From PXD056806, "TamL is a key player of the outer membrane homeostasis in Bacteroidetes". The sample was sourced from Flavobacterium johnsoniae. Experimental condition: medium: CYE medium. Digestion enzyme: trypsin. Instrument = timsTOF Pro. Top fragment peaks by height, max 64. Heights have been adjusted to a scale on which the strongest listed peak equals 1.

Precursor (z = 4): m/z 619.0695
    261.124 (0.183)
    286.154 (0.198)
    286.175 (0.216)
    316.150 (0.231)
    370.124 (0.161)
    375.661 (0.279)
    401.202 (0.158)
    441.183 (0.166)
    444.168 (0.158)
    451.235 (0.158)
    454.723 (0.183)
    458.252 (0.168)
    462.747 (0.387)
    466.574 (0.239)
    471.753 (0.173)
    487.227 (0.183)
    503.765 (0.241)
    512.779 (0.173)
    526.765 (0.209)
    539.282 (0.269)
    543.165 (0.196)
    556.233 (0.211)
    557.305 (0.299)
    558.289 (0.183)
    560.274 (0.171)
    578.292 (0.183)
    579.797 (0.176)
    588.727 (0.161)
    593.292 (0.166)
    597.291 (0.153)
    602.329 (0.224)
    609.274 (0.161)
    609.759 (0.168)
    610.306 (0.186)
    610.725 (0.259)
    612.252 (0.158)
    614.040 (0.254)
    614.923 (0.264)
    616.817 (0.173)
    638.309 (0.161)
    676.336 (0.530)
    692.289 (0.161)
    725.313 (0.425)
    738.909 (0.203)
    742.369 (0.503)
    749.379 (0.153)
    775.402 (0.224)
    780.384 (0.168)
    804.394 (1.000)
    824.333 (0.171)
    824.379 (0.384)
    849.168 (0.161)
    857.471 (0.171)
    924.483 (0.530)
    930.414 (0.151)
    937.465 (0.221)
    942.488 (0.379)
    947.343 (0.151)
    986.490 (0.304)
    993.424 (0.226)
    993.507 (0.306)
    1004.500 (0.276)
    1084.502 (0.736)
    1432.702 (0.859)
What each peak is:
| m/z | ion |
|---|---|
| 676.336 | y7 |
| 804.394 | y8 |
| 1004.500 | y10 |
| 560.274 | y11++ |
| 616.817 | y12++ |
| 1432.702 | y14 |
| 749.379 | y22+++ |
| 742.369 | b7 |
| 942.488 | b9 |
| 471.753 | b9++ |
| 986.490 | y10-H2O |
| 539.282 | b5-NH3 |
| 924.483 | b9-H2O |
| 462.747 | b9-H2O++ |
| 316.150 | internal LDS |
Match: NIAKEEGISVAELDSIQGSGKDGR (prob. 0.90)
Precursor mass error: +1.3 ppm | Bond coverage: 9 of 23